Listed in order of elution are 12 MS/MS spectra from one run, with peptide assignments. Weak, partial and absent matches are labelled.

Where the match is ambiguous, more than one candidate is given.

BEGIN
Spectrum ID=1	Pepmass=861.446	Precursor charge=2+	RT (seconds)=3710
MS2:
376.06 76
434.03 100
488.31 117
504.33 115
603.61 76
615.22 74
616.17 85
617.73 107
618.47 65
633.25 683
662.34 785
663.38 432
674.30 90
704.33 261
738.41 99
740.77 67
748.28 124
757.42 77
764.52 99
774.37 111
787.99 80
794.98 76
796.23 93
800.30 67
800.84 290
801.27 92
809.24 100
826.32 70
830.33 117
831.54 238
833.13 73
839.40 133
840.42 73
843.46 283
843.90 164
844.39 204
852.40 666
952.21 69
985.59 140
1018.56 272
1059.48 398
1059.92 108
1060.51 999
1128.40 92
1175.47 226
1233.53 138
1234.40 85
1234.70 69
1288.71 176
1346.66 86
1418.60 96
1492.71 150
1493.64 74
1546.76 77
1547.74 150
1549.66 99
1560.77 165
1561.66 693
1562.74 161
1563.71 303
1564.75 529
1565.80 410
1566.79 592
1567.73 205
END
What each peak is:
488.31	y(4)
764.52	y(6) +FE
1059.48	y(9) +GTH
434.03	b(1) +(+304.21)-E
662.34	b(3) +LD
1233.53	b(8)
1346.66	b(9) +L
1546.76	b(11) +AE
852.40	prec-H2O++
663.38	b(3) 13C
1234.40	b(8) 13C
Proposed peptide: (+304.21)-ELDGTHFELAER at M+1 - 98%
Protein: Uncharacterized protein (KY5_0425, A0A291Q1P0) | Location: 325-336 | Measured neutral mass: 1720.877 Da (M+1 peak)

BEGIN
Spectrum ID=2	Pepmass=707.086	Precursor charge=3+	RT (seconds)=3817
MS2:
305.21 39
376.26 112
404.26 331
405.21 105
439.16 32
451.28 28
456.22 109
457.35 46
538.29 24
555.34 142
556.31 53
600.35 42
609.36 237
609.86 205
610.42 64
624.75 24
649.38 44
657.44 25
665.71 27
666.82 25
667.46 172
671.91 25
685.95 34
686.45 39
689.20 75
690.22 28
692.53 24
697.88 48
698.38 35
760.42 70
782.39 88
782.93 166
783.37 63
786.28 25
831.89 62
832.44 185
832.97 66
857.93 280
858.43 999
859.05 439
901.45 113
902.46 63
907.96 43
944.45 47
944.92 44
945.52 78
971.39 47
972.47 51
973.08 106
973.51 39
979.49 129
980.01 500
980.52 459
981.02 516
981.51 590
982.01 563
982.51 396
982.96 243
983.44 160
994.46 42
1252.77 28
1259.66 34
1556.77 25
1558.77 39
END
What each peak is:
456.22	y(4)
555.34	y(5) +V
609.36	y(8)++ +K(+304.21)TE
858.43	y(13)++
404.26	b(1) +(+304.21)-V
600.35	b(3) +PV
657.44	b(4) +G
786.28	b(5) +E
901.45	b(6) +D
782.93	b(9)++ +K(+304.21)TE
832.44	b(10)++ +V
972.47	b(13)++ +PLA
538.29	y(5)-NH3
376.26	a(1)
405.21	b(1) 13C
457.35	y(4) 13C
556.31	y(5) 13C
902.46	b(6) 13C
Proposed peptide: (+304.21)-VPVGEDK(+304.21)TEVPLAR at M+1 - 99%
Protein: Putative iron-regulated membrane protein, Iron-uptake factor PiuB (KY5_7653, A0A291QLU1) | Location: 87-100 | Measured neutral mass: 2118.236 Da (M+1 peak)

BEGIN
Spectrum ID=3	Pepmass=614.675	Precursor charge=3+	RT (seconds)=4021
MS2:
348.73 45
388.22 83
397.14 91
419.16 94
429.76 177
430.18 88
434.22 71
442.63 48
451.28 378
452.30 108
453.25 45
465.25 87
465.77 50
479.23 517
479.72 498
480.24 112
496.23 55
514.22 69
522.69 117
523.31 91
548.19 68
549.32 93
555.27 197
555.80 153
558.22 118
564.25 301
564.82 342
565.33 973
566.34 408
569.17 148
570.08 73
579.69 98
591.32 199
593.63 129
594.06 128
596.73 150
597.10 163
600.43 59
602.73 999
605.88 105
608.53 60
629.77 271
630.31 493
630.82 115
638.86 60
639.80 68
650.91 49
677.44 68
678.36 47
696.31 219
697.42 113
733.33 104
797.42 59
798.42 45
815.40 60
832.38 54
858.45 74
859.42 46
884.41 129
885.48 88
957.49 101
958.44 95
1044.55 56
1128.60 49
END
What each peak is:
451.28	y(1) +K(+304.21)
565.33	y(2) +N
348.73	y(3)++ +M
797.42	y(4) +T
884.41	y(5) +S
442.63	y(5)++
419.16	b(1) +(+304.21)-N
858.45	b(5)
429.76	b(5)++
957.49	b(6) +V
479.23	b(6)++
1044.55	b(7) +S
522.69	b(7)++
638.86	b(9)++ +TM
1128.60	b(8)-NH3
564.25	b(8)-H2O++
629.77	b(9)-H2O++
696.31	y(3) or b(10)++
452.30	y(1) 13C
566.34	y(2) 13C
859.42	b(5) 13C
885.48	y(5) 13C
Proposed peptide: (+304.21)-NPLNDVSTMNK(+304.21) at M+1 - 99%
Protein: D-inositol 3-phosphate glycosyltransferase (KY5_0165c, A0A291Q0Y9) | Location: 307-317 | Measured neutral mass: 1841.003 Da (M+1 peak)

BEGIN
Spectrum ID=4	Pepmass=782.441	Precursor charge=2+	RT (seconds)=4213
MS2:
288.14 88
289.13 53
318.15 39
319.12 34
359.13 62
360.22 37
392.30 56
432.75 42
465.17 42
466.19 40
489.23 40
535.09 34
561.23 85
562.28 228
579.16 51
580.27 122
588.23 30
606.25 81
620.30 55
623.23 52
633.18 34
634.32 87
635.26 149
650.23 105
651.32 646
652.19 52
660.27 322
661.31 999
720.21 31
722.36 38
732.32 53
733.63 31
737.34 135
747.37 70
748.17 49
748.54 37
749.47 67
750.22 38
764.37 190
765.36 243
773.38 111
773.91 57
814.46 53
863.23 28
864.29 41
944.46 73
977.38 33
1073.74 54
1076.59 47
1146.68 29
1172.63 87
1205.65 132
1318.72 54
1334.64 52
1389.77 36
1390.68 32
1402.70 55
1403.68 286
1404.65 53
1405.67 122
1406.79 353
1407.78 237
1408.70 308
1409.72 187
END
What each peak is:
359.13	y(3) +IAR
944.46	y(8)
1073.74	y(9) +E
1172.63	y(10) +V
392.30	b(1) +(+304.21)-S
620.30	b(3) +VE
749.47	b(4) +E
864.29	b(5) +N(+0.98)
977.38	b(6) +L
1076.59	b(7) +V
1205.65	b(8) +E
1318.72	b(9) +I
1389.77	b(10) +A
773.38	prec-H2O++
1390.68	b(10) 13C
Proposed peptide: (+304.21)-SVEEN(+0.98)LVEIAR - 35%
Measured neutral mass: 1562.867 Da

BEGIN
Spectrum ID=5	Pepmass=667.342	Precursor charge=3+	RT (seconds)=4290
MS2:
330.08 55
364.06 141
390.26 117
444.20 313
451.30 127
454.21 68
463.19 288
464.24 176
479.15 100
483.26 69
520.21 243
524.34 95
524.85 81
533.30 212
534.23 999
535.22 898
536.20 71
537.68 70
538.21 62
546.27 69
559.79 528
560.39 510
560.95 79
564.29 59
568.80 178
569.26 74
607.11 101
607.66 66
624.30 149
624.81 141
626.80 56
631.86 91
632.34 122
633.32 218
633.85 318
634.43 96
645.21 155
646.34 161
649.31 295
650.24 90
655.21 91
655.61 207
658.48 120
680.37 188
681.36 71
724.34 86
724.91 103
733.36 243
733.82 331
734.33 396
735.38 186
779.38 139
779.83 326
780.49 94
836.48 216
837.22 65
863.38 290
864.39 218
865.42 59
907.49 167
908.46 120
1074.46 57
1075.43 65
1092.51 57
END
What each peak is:
534.23	y(4)
734.33	y(6) +AE
863.38	y(7) +E
1092.51	y(10) +GTA
724.91	y(13)++ +EVQ
680.37	b(3) +(+304.21)-FVE
779.38	b(4) +V
907.49	b(5) +Q
454.21	b(5)++
568.80	b(8)++ +GTA
633.32	b(9)++ +E
733.82	b(11)++ +AE
1074.46	y(10)-H2O
1075.43	y(10)-NH3
537.68	y(10)-H2O++
524.34	b(7)-H2O++
559.79	b(8)-H2O++
624.30	b(9)-H2O++
533.30	b(7)++ or b(2)-H2O
681.36	b(3) 13C
735.38	y(6) 13C
908.46	b(5) 13C
Proposed peptide: (+304.21)-FVEVQGTAEAEPFDR at M+1 - 99%
Protein: Ribonuclease PH (rph, A0A291Q8N0) | Location: 203-217 | Measured neutral mass: 1999.004 Da (M+1 peak)

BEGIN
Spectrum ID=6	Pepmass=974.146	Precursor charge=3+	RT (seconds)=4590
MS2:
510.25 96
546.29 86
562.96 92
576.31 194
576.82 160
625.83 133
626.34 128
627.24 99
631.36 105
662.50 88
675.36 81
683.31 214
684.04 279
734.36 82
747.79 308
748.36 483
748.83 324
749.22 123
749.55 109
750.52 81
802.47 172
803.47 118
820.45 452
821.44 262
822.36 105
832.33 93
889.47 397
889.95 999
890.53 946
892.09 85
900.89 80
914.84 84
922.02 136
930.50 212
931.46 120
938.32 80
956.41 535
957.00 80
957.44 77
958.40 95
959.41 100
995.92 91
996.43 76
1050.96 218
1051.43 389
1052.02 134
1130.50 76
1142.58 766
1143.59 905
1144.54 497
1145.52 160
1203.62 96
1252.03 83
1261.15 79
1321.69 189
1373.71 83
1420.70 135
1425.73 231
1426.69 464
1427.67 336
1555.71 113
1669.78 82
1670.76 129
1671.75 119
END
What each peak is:
631.36	y(5)
930.50	y(8) +AID
1142.58	y(10) +PD
1425.73	y(13) +PAD
1669.78	y(15) +DE
1050.96	y(19)++
662.50	b(3) +(+304.21)-DLE
820.45	b(5) +SA
576.31	b(8)++ +PPH
625.83	b(9)++ +V
683.31	b(10)++ +D
748.36	b(11)++ +E
832.33	b(13)++ +PA
889.47	b(14)++ +D
938.32	b(15)++ +P
995.92	b(16)++ +D
802.47	b(5)-H2O
996.43	b(7)-H2O
821.44	b(5) 13C
931.46	y(8) 13C
Proposed peptide: (+304.21)-DLESAPPHVDEPADPDAIDDDLLR at M+1 - 99%
Protein: RNA polymerase sigma-70 factor, ECF subfamily (KY5_4846, A0A291QEE8) | Location: 92-115 | Measured neutral mass: 2919.416 Da (M+1 peak)

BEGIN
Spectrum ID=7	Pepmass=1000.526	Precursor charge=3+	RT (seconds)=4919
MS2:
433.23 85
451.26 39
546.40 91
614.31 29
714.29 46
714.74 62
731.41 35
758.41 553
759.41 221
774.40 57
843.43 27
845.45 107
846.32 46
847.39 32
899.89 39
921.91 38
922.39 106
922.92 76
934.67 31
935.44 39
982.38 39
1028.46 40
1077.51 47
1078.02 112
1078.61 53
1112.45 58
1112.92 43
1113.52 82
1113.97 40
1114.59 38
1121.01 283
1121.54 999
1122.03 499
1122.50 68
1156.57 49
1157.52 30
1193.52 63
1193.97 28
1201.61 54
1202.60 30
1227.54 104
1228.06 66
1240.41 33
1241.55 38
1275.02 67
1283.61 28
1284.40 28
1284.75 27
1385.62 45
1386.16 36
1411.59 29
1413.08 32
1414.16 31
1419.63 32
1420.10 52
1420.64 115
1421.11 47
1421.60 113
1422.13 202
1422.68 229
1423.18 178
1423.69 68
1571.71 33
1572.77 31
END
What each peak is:
451.26	y(1) +K(+304.21)
614.31	y(2) +Y
774.40	y(3) +C(+57.02)
845.45	y(4) +A
1201.61	y(8)
1571.71	y(11) +AWL
922.39	y(13)++ +RD
1121.54	y(17)++
1227.54	y(19)++ +PD
1283.61	y(20)++ +L
433.23	b(1) +(+304.21)-Q
546.40	b(2) +L
758.41	b(4) +PD
1156.57	b(8)
714.29	b(10)++ +RD
1078.02	b(17)++
1113.52	y(7)-NH3 or b(18)++
759.41	b(4) 13C
846.32	y(4) 13C
1157.52	b(8) 13C
1202.60	y(8) 13C
1572.77	y(11) 13C
Proposed peptide: (+304.21)-QLPDPSVDRDAWLAEGVAC(+57.02)YK(+304.21) at M+1 - 99%
Protein: NAD-specific glutamate dehydrogenase, large form (KY5_3163c, A0A291Q8Z4) | Location: 888-908 | Measured neutral mass: 2998.556 Da (M+1 peak)

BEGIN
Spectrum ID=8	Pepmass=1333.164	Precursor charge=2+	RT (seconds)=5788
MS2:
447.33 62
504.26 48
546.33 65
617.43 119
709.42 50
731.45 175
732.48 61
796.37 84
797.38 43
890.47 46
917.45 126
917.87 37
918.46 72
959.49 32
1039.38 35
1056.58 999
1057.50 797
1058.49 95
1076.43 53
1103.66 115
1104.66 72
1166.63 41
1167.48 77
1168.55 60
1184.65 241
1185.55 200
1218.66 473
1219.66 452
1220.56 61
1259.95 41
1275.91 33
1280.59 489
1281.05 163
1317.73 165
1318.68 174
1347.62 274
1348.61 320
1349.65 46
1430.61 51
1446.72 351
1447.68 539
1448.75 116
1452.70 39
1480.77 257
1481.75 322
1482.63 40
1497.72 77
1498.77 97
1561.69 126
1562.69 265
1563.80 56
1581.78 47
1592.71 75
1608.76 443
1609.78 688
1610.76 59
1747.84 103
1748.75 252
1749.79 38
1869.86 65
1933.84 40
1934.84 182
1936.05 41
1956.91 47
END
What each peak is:
546.33	y(5)
709.42	y(6) +Y
796.37	y(7) +S
959.49	y(8) +Y
1056.58	y(9) +P
1185.55	y(10) +Q(+0.98)
1348.61	y(11) +Y
1447.68	y(12) +V
1562.69	y(13) +D
1748.75	y(14) +W
1934.84	y(15) +W
447.33	b(2) +(+304.21)-AA
504.26	b(3) +G
617.43	b(4) +L
731.45	b(5) +N
917.45	b(6) +W
1103.66	b(7) +W
1218.66	b(8) +D
1317.73	b(9) +V
1480.77	b(10) +Y
1609.78	b(11) +Q(+0.98)
1869.86	b(13) +PY
1956.91	b(14) +S
1167.48	y(10)-H2O
1430.61	y(12)-NH3
1592.71	b(11)-NH3
1452.70	a(10)
1581.78	a(11)
732.48	b(5) 13C
797.38	y(7) 13C
1057.50	y(9) 13C
1104.66	b(7) 13C
1219.66	b(8) 13C
1349.65	y(11) 13C
1448.75	y(12) 13C
1563.80	y(13) 13C
1610.76	b(11) 13C
1749.79	y(14) 13C
Proposed peptide: (+304.21)-AAGLNWWDVYQ(+0.98)PYSYGLNSR - 55%; else (+304.21)-AAGLNWWDVYQPYSYGLNSR at M+1 - 35%
Protein: Alpha-amylase (KY5_2222, A0A291Q620) | Location: 88-107 | Measured neutral mass: 2664.313 Da

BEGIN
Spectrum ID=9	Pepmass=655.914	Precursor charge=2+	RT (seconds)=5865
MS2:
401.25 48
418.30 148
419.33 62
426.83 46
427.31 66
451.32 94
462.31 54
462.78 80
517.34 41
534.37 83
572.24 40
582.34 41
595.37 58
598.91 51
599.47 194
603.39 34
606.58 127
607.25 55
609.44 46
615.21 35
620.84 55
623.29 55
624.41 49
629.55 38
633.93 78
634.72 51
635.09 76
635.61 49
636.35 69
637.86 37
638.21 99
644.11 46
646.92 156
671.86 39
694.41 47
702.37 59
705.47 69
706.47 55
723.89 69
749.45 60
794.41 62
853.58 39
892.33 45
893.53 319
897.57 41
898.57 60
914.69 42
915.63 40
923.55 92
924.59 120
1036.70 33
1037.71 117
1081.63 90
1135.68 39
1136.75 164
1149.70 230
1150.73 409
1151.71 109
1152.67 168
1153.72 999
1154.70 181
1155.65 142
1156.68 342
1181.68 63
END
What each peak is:
418.30	b(1) +(+304.21)-L
606.58	b(3) +TS
705.47	b(4) +V
923.55	b(6) +FA
1036.70	b(7) +L
1135.68	b(8) +V
Proposed peptide: (+304.21)-LTSVFALVR at M+1 - 75%
Measured neutral mass: 1309.813 Da (M+1 peak)

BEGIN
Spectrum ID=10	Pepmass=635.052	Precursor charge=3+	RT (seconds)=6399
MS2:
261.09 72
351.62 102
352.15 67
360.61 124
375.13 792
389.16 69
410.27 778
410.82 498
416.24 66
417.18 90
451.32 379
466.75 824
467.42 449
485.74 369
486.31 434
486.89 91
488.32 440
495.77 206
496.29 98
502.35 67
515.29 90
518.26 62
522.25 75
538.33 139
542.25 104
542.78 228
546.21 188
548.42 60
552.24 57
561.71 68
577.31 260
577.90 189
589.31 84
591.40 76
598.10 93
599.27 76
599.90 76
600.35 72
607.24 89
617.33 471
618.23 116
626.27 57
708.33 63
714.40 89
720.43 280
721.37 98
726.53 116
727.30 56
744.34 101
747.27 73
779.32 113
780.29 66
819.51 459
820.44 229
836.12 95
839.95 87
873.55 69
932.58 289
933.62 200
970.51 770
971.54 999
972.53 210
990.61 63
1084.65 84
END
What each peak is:
726.53	y(6)
873.55	y(7) +F
970.51	y(8) +P
485.74	y(8)++
542.78	y(9)++ +L
607.24	b(3) +(+304.21)-NST
720.43	b(4) +L
819.51	b(5) +V
932.58	b(6) +L
515.29	b(7)++ +P
708.33	y(6)-H2O
488.32	b(2)-H2O
589.31	b(3)-H2O or b(8)++
721.37	b(4) 13C
820.44	b(5) 13C
933.62	b(6) 13C
Proposed peptide: (+304.21)-NSTLVLPFPVELLR at M+1 - 90%
Measured neutral mass: 1902.134 Da (M+1 peak)

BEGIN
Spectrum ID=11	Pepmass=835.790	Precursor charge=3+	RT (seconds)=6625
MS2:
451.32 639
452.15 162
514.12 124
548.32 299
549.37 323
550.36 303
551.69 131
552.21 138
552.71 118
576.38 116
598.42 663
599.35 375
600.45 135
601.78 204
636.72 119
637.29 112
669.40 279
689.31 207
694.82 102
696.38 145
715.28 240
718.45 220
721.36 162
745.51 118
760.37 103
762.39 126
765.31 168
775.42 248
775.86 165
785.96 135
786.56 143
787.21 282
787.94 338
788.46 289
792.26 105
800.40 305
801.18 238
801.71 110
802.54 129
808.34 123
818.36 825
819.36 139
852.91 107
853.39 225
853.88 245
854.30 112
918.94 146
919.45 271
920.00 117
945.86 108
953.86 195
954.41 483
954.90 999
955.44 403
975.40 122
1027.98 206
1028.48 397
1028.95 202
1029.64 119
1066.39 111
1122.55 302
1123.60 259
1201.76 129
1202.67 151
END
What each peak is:
451.32	y(1) +K(+304.21)
598.42	y(2) +F
669.40	y(3) +A
800.40	y(4) +M
1201.76	b(10)
852.91	b(14)++
954.41	b(16)++ +MA
787.21	y(11)++ or b(13)++
452.15	y(1) 13C
Proposed peptide: (+304.21)-TGPLASTLGVADWMMAFK(+304.21) at M+1 - 90%
Protein: Putative secreted solute-binding protein (KY5_6176, A0A291QI87) | Location: 295-312 | Measured neutral mass: 2504.348 Da (M+1 peak)

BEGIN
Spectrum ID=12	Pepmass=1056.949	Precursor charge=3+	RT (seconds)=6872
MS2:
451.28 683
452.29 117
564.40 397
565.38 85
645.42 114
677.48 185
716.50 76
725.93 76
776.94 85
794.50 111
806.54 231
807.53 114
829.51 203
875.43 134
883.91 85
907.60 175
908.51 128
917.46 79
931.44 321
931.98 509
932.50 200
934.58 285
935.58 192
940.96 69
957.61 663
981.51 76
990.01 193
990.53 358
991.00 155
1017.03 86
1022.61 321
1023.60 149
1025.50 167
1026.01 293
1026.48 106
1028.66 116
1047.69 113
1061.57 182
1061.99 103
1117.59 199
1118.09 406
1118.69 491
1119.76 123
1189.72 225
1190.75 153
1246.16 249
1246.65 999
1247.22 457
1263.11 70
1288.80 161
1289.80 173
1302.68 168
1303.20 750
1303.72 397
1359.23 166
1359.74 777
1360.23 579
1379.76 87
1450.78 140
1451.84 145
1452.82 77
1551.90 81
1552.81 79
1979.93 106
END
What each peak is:
451.28	y(1) +K(+304.21)
564.40	y(2) +I
677.48	y(3) +L
806.54	y(4) +E
934.58	y(5) +Q
1047.69	y(6) +I
1118.69	y(7) +A
1189.72	y(8) +A
1288.80	y(9) +V
794.50	b(4)
907.60	b(5) +L
1022.61	b(6) +D
1379.76	b(9) +PM(+15.99)L
1450.78	b(10) +A
725.93	b(10)++
1551.90	b(11) +T
883.91	b(14)++ +GGT
940.96	b(15)++ +L
990.53	b(16)++ +V
1026.01	b(17)++ +A
1061.57	b(18)++ +A
1118.09	b(19)++ +I
1246.65	b(21)++ +QE
1303.20	b(22)++ +L
1359.74	b(23)++ +I
917.46	y(5)-NH3
931.44	b(15)-H2O++
875.43	b(14)-H2O++ or b(14)-NH3++
452.29	y(1) 13C
565.38	y(2) 13C
807.53	y(4) 13C
908.51	b(5) 13C
935.58	y(5) 13C
1023.60	b(6) 13C
1119.76	y(7) 13C
1190.75	y(8) 13C
1451.84	b(10) 13C
1552.81	b(11) 13C
Proposed peptide: (+304.21)-QVYVLDPM(+15.99)LATGGTLVAAIQELIK(+304.21) at M+1 - 90%; else (+304.21)-Q(+0.98)VYVLDPM(+15.99)LATGGTLVAAIQELIK(+304.21) - 5%
Protein: Uracil phosphoribosyltransferase (upp, A0A291QB59) | Location: 125-148 | Measured neutral mass: 3167.825 Da (M+1 peak)

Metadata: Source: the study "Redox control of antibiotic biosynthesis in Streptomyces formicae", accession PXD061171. Taxon: Streptomyces formicae. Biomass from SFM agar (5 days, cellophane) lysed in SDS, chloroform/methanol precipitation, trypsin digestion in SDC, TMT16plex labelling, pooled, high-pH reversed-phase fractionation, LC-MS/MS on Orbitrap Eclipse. Sample details: material: whole-cell biomass; medium: SFM agar; time: 5 days growth. Protease: trypsin. Acquisition details: instrument Orbitrap Eclipse, fragmentation CID. Expect fragment mass errors of up to 0.5 m/z.